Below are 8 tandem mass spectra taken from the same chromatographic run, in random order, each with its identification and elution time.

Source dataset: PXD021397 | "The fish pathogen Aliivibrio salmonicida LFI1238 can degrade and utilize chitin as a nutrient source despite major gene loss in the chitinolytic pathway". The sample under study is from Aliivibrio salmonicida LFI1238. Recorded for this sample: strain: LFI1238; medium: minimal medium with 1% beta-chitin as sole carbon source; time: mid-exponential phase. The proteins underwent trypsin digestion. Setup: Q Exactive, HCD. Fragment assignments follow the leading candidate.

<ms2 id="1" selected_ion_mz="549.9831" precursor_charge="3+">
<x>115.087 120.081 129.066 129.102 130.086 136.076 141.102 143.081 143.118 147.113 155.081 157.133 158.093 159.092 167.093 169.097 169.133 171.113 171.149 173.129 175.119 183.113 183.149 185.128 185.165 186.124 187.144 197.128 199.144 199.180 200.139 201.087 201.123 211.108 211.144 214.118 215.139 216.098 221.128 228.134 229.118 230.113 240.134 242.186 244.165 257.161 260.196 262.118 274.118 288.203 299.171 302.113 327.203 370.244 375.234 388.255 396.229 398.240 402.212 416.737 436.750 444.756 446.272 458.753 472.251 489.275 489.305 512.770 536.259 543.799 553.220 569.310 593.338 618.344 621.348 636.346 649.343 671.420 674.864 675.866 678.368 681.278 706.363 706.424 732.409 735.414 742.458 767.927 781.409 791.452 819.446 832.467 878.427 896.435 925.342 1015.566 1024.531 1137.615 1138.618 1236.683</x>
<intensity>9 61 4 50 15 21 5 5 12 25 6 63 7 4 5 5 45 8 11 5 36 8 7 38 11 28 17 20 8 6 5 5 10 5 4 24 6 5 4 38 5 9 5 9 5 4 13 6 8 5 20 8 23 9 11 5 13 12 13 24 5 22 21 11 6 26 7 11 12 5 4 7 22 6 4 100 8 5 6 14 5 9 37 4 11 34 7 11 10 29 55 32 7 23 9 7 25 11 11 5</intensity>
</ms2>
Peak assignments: 129.10 -> y1-H2O; 130.09 -> y1-NH3; 136.08 -> imm Y; 147.11 -> y1; 157.13 -> a2; 185.13 -> b2; 242.19 -> y2-H2O; 260.20 -> y2; 299.17 -> internal AIN; 327.20 -> internal INV; 370.24 -> y3-H2O; 388.26 -> y3; 398.24 -> internal AINV; 489.31 -> y4; 512.77 -> y8²⁺; 569.31 -> y9²⁺; 618.34 -> y5; 675.87 -> y11²⁺; 732.41 -> y12²⁺; 767.93 -> y13²⁺; 781.41 -> y6; 878.43 -> y7-H2O; 896.44 -> y7; 1024.53 -> y8; 1137.62 -> y9; 1138.62 -> y9 13C; 1236.68 -> y10
Rank 1: LAINVIKDYETQLK
Posterior probability: 0.99
Eluted at 35.0 min

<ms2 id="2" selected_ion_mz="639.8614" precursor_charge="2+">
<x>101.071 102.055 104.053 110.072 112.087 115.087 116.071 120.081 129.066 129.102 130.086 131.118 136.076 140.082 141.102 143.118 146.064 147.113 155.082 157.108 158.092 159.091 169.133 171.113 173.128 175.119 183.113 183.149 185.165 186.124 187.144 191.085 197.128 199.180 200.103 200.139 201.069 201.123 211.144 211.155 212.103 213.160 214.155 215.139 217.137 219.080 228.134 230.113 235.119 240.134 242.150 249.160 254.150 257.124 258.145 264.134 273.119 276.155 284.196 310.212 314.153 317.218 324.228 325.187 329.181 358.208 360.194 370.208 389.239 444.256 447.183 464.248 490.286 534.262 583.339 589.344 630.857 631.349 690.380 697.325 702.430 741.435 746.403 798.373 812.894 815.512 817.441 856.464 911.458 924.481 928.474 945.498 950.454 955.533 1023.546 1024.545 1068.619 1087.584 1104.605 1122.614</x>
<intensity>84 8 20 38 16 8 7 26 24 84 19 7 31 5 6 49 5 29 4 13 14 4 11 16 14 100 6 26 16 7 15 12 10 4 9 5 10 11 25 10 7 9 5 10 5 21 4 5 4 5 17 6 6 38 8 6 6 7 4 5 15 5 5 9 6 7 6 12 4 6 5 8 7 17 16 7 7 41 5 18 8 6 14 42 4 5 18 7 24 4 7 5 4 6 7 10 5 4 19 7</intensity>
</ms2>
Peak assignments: 112.09 -> imm R-NH3; 136.08 -> imm Y; 157.11 -> y1-H2O; 158.09 -> y1-NH3; 175.12 -> y1; 273.12 -> y2-NH3; 447.18 -> y4-NH3; 589.34 -> b5; 630.86 -> precursor-H2O²⁺; 631.35 -> precursor-NH3²⁺; 690.38 -> y6; 702.43 -> b6; 815.51 -> b7; 1023.55 -> y9; 1087.58 -> b10-NH3; 1104.61 -> b10; 1122.61 -> y10
Rank 1: RVGYIIISSDR
Posterior probability: 0.99
Probable co-eluting peptide: MSIQAGAQTLEK, 2+, precursor 638.83. Ions: 147.11 -> y1; 219.08 -> b2; 276.16 -> y2; 389.24 -> y3; 490.29 -> y4; 746.40 -> y7; 817.44 -> y8; 945.50 -> y9
Eluted at 22.4 min

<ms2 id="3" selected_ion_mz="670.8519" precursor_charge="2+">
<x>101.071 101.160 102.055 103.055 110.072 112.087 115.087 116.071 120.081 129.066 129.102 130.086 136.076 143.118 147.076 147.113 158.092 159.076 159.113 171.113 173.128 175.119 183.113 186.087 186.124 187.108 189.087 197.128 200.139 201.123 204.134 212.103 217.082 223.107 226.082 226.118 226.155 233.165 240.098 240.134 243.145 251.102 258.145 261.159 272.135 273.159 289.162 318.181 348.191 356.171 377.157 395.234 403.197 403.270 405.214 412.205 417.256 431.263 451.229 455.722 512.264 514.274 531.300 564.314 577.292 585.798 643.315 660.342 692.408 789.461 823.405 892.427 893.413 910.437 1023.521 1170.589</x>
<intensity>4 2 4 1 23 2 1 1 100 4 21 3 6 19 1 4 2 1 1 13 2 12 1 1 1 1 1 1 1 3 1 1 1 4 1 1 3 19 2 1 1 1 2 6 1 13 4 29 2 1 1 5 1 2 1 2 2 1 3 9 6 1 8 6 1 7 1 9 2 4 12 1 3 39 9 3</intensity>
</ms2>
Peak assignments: 102.06 -> imm E; 112.09 -> imm R-NH3; 120.08 -> imm F; 136.08 -> imm Y; 143.12 -> a2; 158.09 -> y1-NH3; 171.11 -> b2; 173.13 -> internal IS-CO; 175.12 -> y1; 183.11 -> internal IS-H2O; 201.12 -> internal IS; 223.11 -> internal SY-CO; 233.17 -> internal LF-CO; 243.15 -> internal NK; 251.10 -> internal SY; 261.16 -> internal LF; 272.14 -> y2-NH3; 289.16 -> y2; 318.18 -> b3; 348.19 -> internal FIS; 403.20 -> y6-H2O²⁺; 403.27 -> a4; 412.21 -> y6²⁺; 417.26 -> y3; 431.26 -> b4; 455.72 -> y7²⁺; 512.26 -> y8²⁺; 514.27 -> y4-NH3; 531.30 -> y4; 585.80 -> y9²⁺; 643.32 -> y5-NH3; 660.34 -> y5; 823.41 -> y6; 892.43 -> y7-H2O; 893.41 -> y7-NH3; 910.44 -> y7; 1023.52 -> y8; 1170.59 -> y9
Rank 1: GLFISYENKNR
Posterior probability: 0.99
Eluted at 21.8 min

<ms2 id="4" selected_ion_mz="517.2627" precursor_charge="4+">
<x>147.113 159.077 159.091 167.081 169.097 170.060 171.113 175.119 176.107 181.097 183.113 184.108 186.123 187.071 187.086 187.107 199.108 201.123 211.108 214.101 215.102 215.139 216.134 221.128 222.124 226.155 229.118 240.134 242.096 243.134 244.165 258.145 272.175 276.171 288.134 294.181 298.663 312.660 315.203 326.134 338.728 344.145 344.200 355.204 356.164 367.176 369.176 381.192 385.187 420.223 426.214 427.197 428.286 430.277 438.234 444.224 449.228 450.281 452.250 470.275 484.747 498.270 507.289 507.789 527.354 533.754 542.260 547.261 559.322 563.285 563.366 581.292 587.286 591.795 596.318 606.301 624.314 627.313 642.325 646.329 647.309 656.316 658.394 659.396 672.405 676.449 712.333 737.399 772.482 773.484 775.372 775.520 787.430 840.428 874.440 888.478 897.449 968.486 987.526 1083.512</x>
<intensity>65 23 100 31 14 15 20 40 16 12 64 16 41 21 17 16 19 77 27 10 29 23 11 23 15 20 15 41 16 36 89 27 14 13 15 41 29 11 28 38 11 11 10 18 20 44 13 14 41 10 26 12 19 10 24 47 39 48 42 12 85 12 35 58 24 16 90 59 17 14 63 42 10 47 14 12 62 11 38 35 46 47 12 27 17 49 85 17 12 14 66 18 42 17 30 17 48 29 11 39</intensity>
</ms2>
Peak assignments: 147.11 -> y1; 159.09 -> imm W; 169.10 -> b3-H2O²⁺; 240.13 -> b2-H2O; 258.15 -> b2; 276.17 -> y2-H2O; 294.18 -> y2; 312.66 -> b5-H2O²⁺; 326.13 -> internal EVD-H2O; 344.15 -> internal EVD; 367.18 -> internal PTW-H2O; 385.19 -> internal PTW; 438.23 -> b4-H2O; 449.23 -> y8²⁺; 452.25 -> y4; 484.75 -> y9²⁺; 498.27 -> internal PTWI; 542.26 -> y10²⁺; 563.29 -> y5-H2O; 581.29 -> y5; 591.80 -> y11²⁺; 624.31 -> b5-H2O; 627.31 -> internal PTWIE; 642.33 -> b5; 646.33 -> y17³⁺; 647.31 -> y12-H2O²⁺; 656.32 -> y12²⁺; 712.33 -> y6; 737.40 -> b6-H2O; 840.43 -> y7; 897.45 -> y8; 968.49 -> y9; 1083.51 -> y10
Rank 1: EKPTWIEVDAGKMEGTFK
Posterior probability: 0.99
Eluted at 32.6 min

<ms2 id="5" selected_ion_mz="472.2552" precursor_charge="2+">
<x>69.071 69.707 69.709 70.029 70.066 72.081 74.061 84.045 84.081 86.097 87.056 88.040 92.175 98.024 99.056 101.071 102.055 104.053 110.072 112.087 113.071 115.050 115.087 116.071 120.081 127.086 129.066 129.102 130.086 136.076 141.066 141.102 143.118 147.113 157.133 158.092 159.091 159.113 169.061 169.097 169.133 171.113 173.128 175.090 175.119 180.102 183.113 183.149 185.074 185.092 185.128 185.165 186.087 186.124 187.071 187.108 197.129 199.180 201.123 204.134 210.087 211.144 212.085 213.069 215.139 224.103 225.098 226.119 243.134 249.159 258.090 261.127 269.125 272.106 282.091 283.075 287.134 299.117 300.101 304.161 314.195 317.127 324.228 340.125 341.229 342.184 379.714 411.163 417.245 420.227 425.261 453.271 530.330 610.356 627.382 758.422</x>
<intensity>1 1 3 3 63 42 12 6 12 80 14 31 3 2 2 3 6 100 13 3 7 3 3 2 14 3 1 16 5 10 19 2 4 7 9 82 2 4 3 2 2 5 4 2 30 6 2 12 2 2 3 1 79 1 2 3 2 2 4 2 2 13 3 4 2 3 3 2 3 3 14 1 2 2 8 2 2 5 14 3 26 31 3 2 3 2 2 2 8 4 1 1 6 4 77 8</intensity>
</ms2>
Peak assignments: 70.07 -> imm P; 84.05 -> imm E-H2O; 86.10 -> imm L/I; 87.06 -> a1; 102.06 -> imm E; 104.05 -> imm M; 112.09 -> imm R-NH3; 158.09 -> a2; 169.06 -> b2-NH3; 175.12 -> y1; 183.15 -> internal PL-CO; 186.09 -> b2; 211.14 -> internal PL; 215.14 -> internal LE-CO; 243.13 -> internal LE; 287.13 -> y2-NH3; 299.12 -> b3-H2O; 300.10 -> b3-NH3; 304.16 -> y2; 314.20 -> y5²⁺; 317.13 -> b3; 324.23 -> internal PLL; 342.18 -> internal MPL; 379.71 -> y6²⁺; 417.25 -> y3; 453.27 -> internal PLLE; 530.33 -> y4; 610.36 -> y5-NH3; 627.38 -> y5; 758.42 -> y6
Rank 1: NAMPLLER
Posterior probability: 0.99
Eluted at 25.8 min

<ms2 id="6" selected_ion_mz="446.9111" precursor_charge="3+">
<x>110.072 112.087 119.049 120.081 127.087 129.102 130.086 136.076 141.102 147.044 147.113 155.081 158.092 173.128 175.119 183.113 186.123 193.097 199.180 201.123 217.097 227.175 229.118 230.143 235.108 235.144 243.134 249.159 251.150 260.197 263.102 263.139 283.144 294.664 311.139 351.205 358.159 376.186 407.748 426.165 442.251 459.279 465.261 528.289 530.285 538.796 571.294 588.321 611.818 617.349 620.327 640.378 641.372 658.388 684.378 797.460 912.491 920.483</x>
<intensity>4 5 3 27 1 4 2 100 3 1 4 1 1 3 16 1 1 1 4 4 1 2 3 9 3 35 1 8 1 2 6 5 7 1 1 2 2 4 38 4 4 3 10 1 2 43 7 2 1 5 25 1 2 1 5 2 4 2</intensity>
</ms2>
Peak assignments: 112.09 -> imm R-NH3; 120.08 -> imm F; 136.08 -> imm Y; 158.09 -> y1-NH3; 175.12 -> y1; 199.18 -> internal LL-CO; 201.12 -> internal DL-CO; 227.18 -> internal LL; 229.12 -> internal DL; 230.14 -> y3²⁺; 235.11 -> internal FD-CO; 235.14 -> a2; 243.13 -> internal LE; 263.10 -> internal FD; 263.14 -> b2; 283.14 -> internal YF-CO; 294.66 -> y4²⁺; 311.14 -> internal YF; 351.21 -> y5²⁺; 376.19 -> internal FDL; 407.75 -> y6²⁺; 426.17 -> internal YFD; 442.25 -> y3-NH3; 459.28 -> y3; 465.26 -> y7²⁺; 530.29 -> y8-NH3²⁺; 538.80 -> y8²⁺; 571.29 -> y4-NH3; 588.32 -> y4; 611.82 -> y9-NH3²⁺; 620.33 -> y9²⁺; 684.38 -> y5-NH3; 797.46 -> y6-NH3; 912.49 -> y7-NH3
Rank 1: VYFDLLEQRR
Posterior probability: 0.99
Eluted at 32.4 min

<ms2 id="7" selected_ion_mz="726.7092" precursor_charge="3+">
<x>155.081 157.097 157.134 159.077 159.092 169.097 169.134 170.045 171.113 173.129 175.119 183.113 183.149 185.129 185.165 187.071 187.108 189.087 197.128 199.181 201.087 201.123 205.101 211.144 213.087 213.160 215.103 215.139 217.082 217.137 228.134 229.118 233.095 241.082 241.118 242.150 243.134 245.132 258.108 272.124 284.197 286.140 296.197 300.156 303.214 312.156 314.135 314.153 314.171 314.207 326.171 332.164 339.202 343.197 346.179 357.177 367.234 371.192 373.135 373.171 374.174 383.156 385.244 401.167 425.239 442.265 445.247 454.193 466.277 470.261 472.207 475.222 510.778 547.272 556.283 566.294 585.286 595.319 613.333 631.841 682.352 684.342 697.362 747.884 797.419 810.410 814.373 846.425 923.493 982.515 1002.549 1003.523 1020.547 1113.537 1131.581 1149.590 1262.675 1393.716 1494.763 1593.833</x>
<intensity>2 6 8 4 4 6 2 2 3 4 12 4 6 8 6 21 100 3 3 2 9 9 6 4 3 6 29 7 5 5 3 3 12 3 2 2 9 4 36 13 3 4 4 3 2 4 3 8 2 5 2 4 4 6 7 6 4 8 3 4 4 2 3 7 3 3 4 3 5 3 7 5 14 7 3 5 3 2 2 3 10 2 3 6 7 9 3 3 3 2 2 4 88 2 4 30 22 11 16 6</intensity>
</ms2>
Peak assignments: 157.10 -> internal VG; 157.13 -> internal AI-CO; 159.08 -> internal GE-CO; 173.13 -> internal VT-CO; 175.12 -> y1; 183.11 -> internal VT-H2O; 183.15 -> internal PI-CO; 185.13 -> internal AI; 185.17 -> internal IV-CO; 187.07 -> internal GE; 187.11 -> a2; 189.09 -> internal SE-CO; 201.09 -> internal EA; 201.12 -> internal VT; 205.10 -> internal TM-CO; 211.14 -> internal PI; 213.16 -> internal IV; 215.10 -> b2; 215.14 -> internal LE-CO; 217.08 -> internal SE; 217.14 -> internal ML-CO; 233.10 -> internal TM; 242.15 -> internal IQ; 243.13 -> internal LE; 245.13 -> internal ML; 258.11 -> internal GEA; 272.12 -> b3; 284.20 -> internal AIV; 286.14 -> internal VGE; 296.20 -> internal IVT-H2O; 303.21 -> y2; 314.15 -> internal VTM-H2O; 314.17 -> internal EAI; 314.21 -> internal IVT; 332.16 -> internal VTM; 339.20 -> internal PIQ; 346.18 -> internal TML; 357.18 -> internal VGEA; 371.19 -> internal GEAI; 373.17 -> a4; 374.17 -> internal MLE; 383.16 -> b4-H2O; 385.24 -> internal AIVT; 401.17 -> b4; 445.25 -> internal IVTM; 454.19 -> b5-H2O; 466.28 -> y3; 472.21 -> b5; 475.22 -> internal TMLE; 510.78 -> y8²⁺; 566.29 -> y9-H2O²⁺; 585.29 -> b6; 595.32 -> y4; 631.84 -> y10²⁺; 682.35 -> y5; 697.36 -> y11²⁺; 747.88 -> y12²⁺; 797.42 -> y13²⁺; 810.41 -> y6; 923.49 -> y7; 982.52 -> y17²⁺; 1003.52 -> y8-NH3; 1020.55 -> y8; 1131.58 -> y9-H2O; 1149.59 -> y9; 1262.68 -> y10; 1393.72 -> y11; 1494.76 -> y12; 1593.83 -> y13
Rank 1: DVGEAIVTMLEPIQSEYKR
Posterior probability: 0.99
Eluted at 55.5 min

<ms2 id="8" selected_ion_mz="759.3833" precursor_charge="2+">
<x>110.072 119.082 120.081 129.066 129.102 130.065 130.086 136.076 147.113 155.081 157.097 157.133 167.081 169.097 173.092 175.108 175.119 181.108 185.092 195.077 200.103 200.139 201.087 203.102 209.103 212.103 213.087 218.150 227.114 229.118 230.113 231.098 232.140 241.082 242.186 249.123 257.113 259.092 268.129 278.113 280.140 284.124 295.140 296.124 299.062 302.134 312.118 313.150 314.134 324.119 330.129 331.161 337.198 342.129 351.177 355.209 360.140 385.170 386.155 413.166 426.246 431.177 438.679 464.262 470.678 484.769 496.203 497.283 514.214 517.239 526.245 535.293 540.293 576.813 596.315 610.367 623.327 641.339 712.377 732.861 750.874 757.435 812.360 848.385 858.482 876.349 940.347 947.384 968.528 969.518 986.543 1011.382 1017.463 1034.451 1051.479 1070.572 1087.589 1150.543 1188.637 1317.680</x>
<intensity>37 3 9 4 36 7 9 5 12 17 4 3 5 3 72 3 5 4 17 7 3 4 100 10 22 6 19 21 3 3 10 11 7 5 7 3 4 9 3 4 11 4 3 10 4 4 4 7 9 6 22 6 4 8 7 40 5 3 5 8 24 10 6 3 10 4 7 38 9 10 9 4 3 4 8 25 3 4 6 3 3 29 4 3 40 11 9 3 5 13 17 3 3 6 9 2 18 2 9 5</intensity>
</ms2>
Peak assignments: 110.07 -> imm H; 120.08 -> imm F; 129.10 -> y1-H2O; 130.09 -> y1-NH3; 147.11 -> y1; 173.09 -> a2; 175.11 -> internal TT-CO; 181.11 -> internal AH-CO; 185.09 -> internal TT-H2O; 200.14 -> y2-H2O; 201.09 -> b2; 203.10 -> internal TT; 209.10 -> internal AH; 212.10 -> internal TQ-H2O; 213.09 -> internal ET-H2O; 218.15 -> y2; 230.11 -> internal TQ; 231.10 -> internal ET; 241.08 -> internal EE-H2O; 249.12 -> internal TF; 259.09 -> internal EE; 280.14 -> internal AAH; 302.13 -> a3; 312.12 -> b3-H2O; 313.15 -> internal TTQ-H2O; 330.13 -> b3; 331.16 -> internal TTQ; 337.20 -> y3-H2O; 342.13 -> internal EET-H2O; 351.18 -> internal AAHA; 355.21 -> y3; 360.14 -> internal EET; 413.17 -> b4-H2O; 426.25 -> y4; 431.18 -> b4; 484.77 -> y9-H2O²⁺; 497.28 -> y5; 514.21 -> b5-H2O; 535.29 -> y10-H2O²⁺; 610.37 -> y6; 750.87 -> precursor-NH3²⁺; 757.44 -> y7; 858.48 -> y8; 968.53 -> y9-H2O; 969.52 -> y9-NH3; 986.54 -> y9; 1070.57 -> y10-NH3; 1087.59 -> y10; 1188.64 -> y11; 1317.68 -> y12
Rank 1: AEETTQTFIAAHAK
Posterior probability: 0.99
Eluted at 18.1 min